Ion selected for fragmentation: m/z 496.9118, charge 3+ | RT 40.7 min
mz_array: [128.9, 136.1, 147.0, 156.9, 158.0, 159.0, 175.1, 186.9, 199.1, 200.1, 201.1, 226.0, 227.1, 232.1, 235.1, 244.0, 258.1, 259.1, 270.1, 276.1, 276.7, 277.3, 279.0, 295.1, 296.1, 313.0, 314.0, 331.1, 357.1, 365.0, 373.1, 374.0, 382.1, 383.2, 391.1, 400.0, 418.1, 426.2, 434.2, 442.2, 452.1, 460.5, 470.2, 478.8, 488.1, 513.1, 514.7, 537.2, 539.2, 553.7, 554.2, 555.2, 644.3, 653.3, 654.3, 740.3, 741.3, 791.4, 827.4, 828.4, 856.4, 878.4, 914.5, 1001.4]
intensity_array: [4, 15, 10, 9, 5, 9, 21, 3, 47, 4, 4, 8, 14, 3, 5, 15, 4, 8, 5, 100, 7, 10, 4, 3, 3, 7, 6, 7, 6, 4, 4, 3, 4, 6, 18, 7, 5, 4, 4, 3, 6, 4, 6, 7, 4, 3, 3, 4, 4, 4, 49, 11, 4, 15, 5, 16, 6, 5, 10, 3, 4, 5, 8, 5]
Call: LISSSSSSSVYDTR
Confidence: near certain
Elemental formula: C61H101N17O26
Calculated mass: 1487.7104 Da
Precursor mass error: +2.1 ppm
Share of listed intensity explained: 62%
Cleavages seen: 10 of 13
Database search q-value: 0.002
Stretches of unproven order: none
Fragment annotation: 276.1: y2, 554.2: y4, 199.1: a2, 175.1: y1, 391.1: y3, 740.3: y6, 653.3: y5, 136.1: imm Y, 227.1: b2, 555.2: y4 13C, 827.4: y7, 259.1: y2-NH3, 914.5: y8, 741.3: y6 13C, 383.2: b4-H2O, 1001.4: y9, 654.3: y5 13C, 537.2: y4-NH3, 644.3: b7-H2O, 488.1: b5, 828.4: y7 13C

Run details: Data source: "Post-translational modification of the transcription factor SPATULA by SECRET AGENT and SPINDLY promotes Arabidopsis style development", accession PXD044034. The material is from Arabidopsis thaliana. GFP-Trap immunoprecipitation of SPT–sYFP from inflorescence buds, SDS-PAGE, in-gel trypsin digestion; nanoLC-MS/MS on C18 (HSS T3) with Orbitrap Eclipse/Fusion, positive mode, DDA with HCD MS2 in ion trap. Sample details: material: inflorescence. The digestion used trypsin. Fragmented using HCD. Low-resolution MS/MS; allow 0.5 m/z on fragment masses.